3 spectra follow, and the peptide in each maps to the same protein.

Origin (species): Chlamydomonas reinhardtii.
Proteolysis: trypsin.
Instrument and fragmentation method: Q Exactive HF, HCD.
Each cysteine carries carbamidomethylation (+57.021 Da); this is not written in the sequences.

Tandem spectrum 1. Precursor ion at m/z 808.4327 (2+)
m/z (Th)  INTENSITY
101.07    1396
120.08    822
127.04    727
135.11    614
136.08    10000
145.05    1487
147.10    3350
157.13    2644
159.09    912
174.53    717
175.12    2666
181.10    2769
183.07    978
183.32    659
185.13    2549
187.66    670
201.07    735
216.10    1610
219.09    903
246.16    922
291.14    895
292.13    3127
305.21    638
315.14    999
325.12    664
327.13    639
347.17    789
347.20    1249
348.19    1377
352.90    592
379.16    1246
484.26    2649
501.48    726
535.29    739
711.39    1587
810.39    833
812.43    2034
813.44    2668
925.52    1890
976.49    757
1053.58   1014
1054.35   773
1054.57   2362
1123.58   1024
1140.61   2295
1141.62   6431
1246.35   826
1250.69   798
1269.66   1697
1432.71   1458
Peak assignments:
* 175.12 = y1 +R
* 246.16 = y2 +A
* 347.20 = y3 +T
* 484.26 = y4 +H
* 711.39 = y6 +NI
* 812.43 = y7 +T
* 925.52 = y8 +L
* 1053.58 = y9 +Q
* 1140.61 = y10 +S
* 185.13 = b2 +AL
* 348.19 = b3 +Y
* 1269.66 = b11
* 1123.58 = y10-NH3
* 157.13 = a2
* 216.10 = QS internal
* 292.13 = YQ internal
* 379.16 = YQS internal
* 101.07 = imm(Q)
* 136.08 = imm(Y)
Candidate: ALYQSQLTNIHTAR (confidence 99%)

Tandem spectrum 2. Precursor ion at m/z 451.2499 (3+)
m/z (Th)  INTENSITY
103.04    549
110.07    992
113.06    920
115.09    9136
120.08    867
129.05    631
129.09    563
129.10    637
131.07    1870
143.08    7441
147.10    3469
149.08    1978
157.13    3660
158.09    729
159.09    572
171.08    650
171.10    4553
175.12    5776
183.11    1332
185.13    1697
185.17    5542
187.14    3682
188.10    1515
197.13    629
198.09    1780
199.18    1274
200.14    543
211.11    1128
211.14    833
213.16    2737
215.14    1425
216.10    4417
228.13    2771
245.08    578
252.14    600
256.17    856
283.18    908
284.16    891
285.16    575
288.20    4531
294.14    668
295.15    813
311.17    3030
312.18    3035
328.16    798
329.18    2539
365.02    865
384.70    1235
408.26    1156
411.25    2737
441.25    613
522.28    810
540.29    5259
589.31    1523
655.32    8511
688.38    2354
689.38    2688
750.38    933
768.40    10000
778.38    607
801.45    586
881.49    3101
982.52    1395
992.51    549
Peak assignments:
* 175.12 = y1 +R
* 312.18 = y2 +H
* 411.25 = y3 +V
* 540.29 = y4 +E
* 655.32 = y5 +D
* 328.16 = y5 2+
* 768.40 = y6 +L
* 384.70 = y6 2+
* 881.49 = y7 +L
* 441.25 = y7 2+
* 982.52 = y8 +T
* 143.08 = b2 +AA
* 256.17 = b3 +L
* 589.31 = b11 2+
* 158.09 = y1-NH3
* 295.15 = y2-NH3
* 522.28 = y4-H2O
* 115.09 = a2
* 157.13 = AL-CO internal
* 185.13 = AL internal
* 187.14 = TL-CO internal
* 188.10 = NT-CO internal
* 197.13 = TL-H2O internal
* 198.09 = NT-H2O internal
* 200.14 = LN-CO internal
* 215.14 = TL internal
* 216.10 = NT internal
* 228.13 = LN internal
* 245.08 = DE internal
* 311.17 = LNT-H2O internal
* 329.18 = LNT internal
* 110.07 = imm(H)
Candidate: AALNTLLDEVHR (confidence 99%)

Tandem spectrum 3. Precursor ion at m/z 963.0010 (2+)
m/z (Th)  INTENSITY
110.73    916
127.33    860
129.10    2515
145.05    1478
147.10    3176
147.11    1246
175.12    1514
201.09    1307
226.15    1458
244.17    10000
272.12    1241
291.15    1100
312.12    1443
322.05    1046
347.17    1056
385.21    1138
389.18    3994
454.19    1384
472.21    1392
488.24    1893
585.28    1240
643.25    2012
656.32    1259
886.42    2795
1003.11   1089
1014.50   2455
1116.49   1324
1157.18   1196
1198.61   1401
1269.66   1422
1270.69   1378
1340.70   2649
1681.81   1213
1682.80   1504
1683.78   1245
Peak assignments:
* 147.11 = y1 +K
* 244.17 = y2 +P
* 488.24 = y4 +ED
* 886.42 = y8
* 1014.50 = y9 +K
* 1198.61 = y11 +AL
* 1269.66 = y12 +A
* 1340.70 = y13 +A
* 201.09 = b2 +EA
* 472.21 = b5 +EAA
* 585.28 = b6 +L
* 656.32 = b7 +A
* 1681.81 = b17
* 129.10 = y1-H2O
* 226.15 = y2-H2O
* 312.12 = b3-H2O
* 454.19 = b5-H2O
* 272.12 = AEA internal
* 385.21 = EAAL internal
* 643.25 = PSVDED internal
* 1682.80 = b17 iso1
Candidate: EAEAALAAALKPSVDEDPK (confidence 99%)

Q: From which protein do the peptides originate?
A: Uncharacterized protein (CHLRE_04g224250v5, A0A2K3DUG8).

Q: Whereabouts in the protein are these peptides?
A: ALYQSQLTNIHTAR (86-99), EAEAALAAALKPSVDEDPK (629-647), AALNTLLDEVHR (869-880).

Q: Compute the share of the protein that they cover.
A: Residue count: 45 covered of 976 total (5%).